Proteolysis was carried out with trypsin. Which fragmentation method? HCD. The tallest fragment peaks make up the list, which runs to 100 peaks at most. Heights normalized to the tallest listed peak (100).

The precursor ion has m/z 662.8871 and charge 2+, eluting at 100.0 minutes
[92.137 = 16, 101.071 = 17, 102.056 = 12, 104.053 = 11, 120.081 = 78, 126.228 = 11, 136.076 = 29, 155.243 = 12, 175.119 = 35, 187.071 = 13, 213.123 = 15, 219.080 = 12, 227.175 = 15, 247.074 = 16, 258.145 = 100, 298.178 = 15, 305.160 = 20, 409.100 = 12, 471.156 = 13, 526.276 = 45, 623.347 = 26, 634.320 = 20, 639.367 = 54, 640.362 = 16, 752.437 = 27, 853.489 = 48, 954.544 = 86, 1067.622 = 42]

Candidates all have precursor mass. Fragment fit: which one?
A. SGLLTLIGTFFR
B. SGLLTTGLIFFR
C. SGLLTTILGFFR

C. b and y ions with a match: 5 for A, 6 for B and 8 for C.

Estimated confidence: 99%
Peak assignments: {"258.145": "b3", "954.544": "y8", "120.081": "Imm-F", "639.367": "y5", "853.489": "y7", "526.276": "y4", "1067.622": "y9", "175.119": "y1", "752.437": "y6", "305.160": "y2-NH3", "227.175": "internal-LL"}